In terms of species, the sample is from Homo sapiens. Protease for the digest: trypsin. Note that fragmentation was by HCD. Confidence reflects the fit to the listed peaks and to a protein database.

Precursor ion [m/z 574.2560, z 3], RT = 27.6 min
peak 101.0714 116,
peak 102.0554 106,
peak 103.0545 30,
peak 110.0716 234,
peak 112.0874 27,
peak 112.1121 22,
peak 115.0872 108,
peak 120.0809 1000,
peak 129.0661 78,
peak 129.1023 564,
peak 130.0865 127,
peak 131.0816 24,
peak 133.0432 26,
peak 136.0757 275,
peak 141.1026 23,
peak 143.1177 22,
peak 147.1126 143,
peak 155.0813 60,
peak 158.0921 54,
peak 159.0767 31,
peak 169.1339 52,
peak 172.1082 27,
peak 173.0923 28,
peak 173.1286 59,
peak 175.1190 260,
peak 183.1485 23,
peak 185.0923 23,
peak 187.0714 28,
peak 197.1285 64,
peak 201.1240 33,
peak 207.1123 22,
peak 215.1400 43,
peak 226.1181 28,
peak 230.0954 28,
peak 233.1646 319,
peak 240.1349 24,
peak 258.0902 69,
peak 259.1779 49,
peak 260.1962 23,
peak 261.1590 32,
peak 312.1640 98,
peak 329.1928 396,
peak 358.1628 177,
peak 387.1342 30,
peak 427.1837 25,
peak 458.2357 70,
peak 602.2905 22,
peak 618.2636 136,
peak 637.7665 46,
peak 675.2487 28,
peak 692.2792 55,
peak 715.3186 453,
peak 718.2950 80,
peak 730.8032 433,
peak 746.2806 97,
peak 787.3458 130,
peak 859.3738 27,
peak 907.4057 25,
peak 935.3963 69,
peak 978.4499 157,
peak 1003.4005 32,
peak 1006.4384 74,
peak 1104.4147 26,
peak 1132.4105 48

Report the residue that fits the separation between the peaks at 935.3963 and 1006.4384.
It works out to 71.0421, which fits alanine (A) (residue mass 71.0371).

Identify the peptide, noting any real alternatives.
FLGERDC[Carbamidomethyl]GAPC[Carbamidomethyl]EPGR
Confidence: very strong

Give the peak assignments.
120.0809 -> imm F; 715.3186 -> y6; 730.8032 -> y13^2; 329.1928 -> y3; 233.1646 -> a2; 175.1190 -> y1; 358.1628 -> y6^2; 978.4499 -> a9; 618.2636 -> y5; 787.3458 -> y14^2; 101.0714 -> int GA-CO; 102.0554 -> imm E; 312.1640 -> y3-NH3; 129.0661 -> int GA; 1006.4384 -> b9; 458.2357 -> y4; 935.3963 -> b8; 258.0902 -> int PC[Carbamidomethyl]; 155.0813 -> int PG; 158.0921 -> y1-NH3; 637.7665 -> y11^2; 261.1590 -> b2; 1003.4005 -> y9; 159.0767 -> int GE-CO; 387.1342 -> int PC[Carbamidomethyl]E; 226.1181 -> int GAP; 187.0714 -> int GE; 230.0954 -> int PC[Carbamidomethyl]-CO; 112.0874 -> imm R-NH3; 133.0432 -> imm C(cam); 907.4057 -> a8

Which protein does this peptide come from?
Frizzled-7 (FZD7, O75084), residues 224 to 238.